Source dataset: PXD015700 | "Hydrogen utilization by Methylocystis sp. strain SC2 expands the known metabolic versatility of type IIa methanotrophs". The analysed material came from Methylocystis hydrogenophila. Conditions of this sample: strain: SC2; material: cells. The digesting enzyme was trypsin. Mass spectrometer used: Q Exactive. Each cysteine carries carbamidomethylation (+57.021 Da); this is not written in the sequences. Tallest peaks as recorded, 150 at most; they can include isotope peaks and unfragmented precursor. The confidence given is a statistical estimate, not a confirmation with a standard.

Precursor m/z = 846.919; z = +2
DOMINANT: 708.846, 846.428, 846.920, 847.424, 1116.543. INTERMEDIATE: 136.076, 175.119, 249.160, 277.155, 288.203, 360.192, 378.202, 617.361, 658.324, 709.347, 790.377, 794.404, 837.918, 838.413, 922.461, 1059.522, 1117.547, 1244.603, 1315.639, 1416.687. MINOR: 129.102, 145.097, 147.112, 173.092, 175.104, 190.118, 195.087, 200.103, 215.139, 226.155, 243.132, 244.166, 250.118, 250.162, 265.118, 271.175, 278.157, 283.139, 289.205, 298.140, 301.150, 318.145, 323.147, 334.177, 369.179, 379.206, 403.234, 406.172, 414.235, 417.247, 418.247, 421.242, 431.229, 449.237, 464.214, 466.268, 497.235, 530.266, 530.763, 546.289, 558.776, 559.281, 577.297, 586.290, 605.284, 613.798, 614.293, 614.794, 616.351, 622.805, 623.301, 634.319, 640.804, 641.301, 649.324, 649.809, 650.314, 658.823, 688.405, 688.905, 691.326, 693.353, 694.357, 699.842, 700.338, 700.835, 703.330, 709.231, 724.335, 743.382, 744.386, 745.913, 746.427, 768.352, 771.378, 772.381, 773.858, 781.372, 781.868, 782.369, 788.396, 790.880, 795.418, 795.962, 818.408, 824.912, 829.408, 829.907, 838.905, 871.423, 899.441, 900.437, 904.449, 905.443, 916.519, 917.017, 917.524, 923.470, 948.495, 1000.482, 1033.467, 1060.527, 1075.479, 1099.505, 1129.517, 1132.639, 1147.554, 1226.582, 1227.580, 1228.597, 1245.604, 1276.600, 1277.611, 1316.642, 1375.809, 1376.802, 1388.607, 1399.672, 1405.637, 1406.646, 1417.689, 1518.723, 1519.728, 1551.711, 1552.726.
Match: LYTAQGHQTFEEIR
How sure: firm, 99%
Alternatives: -
PTMs: none
Explained intensity: 80%
Bond coverage: 13 of 13
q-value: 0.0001
Measured neutral mass: 1691.823 Da
Ion assignments: y1 175.119 | y2 288.203 | y3 417.247 | y4 546.289 | y5 693.353 | y6 794.404 | y7 922.461 | y8 1059.522 | y8^2+ 530.266 | y9 1116.543 | y9^2+ 558.776 | y10 1244.603 | y10^2+ 622.805 | y11 1315.639 | y11^2+ 658.324 | y12 1416.687 | y12^2+ 708.846 | y13^2+ 790.377 | b2 277.155 | b3 378.202 | b4 449.237 | b5 577.297 | b6 634.319 | b7 771.378 | b8 899.441 | b9 1000.482 | b10 1147.554 | b11 1276.600 | b12 1405.637 | b13 1518.723 | y2-NH3 271.175 | y7-H2O 904.449 | y7-NH3 905.443 | y10-H2O 1226.582 | y10-NH3 1227.580 | y10-H2O^2+ 613.798 | y10-NH3^2+ 614.293 | y11-H2O^2+ 649.324 | y11-NH3^2+ 649.809 | y12-NH3 1399.672 | y12-H2O^2+ 699.842 | y12-NH3^2+ 700.338 | y13-H2O^2+ 781.372 | y13-NH3^2+ 781.868 | b3-H2O 360.192 | b4-H2O 431.229 | b12-NH3 1388.607 | a2 249.160 | a4 421.242 | a7 743.382 | parent-H2O^2+ 837.918 | parent-NH3^2+ 838.413 | parent^2+ 846.920 | int(TA-CO) 145.097 | int(TA) 173.092 | int(GH) 195.087 | int(AQ) 200.103 | int(EI-CO) 215.139 | int(EI) 243.132 | int(YT) 265.118 | int(TAQ-H2O) 283.139 | int(TAQ) 301.150 | int(QGH) 323.147 | int(YTAQ) 464.214 | immonium Y 136.076 | a2 M+1 250.162 | b2 M+1 278.157 | y2 M+1 289.205 | b3 M+1 379.206 | y3 M+1 418.247 | y8^2+ M+1 530.763 | y9^2+ M+1 559.281 | y10-NH3^2+ M+1 614.794 | y10^2+ M+1 623.301 | y11-NH3^2+ M+1 650.314 | y11^2+ M+1 658.823 | y5 M+1 694.357 | y12-NH3^2+ M+1 700.835 | y12^2+ M+1 709.347 | a7 M+1 744.386 | b7 M+1 772.381 | y13-NH3^2+ M+1 782.369 | y13^2+ M+1 790.880 | parent^2+ M+1 847.424 | b8 M+1 900.437 | y7 M+1 923.470 | y8 M+1 1060.527 | y9 M+1 1117.547 | y10 M+1 1245.604 | b11 M+1 1277.611 | y11 M+1 1316.642 | b12 M+1 1406.646 | y12 M+1 1417.689 | b13 M+1 1519.728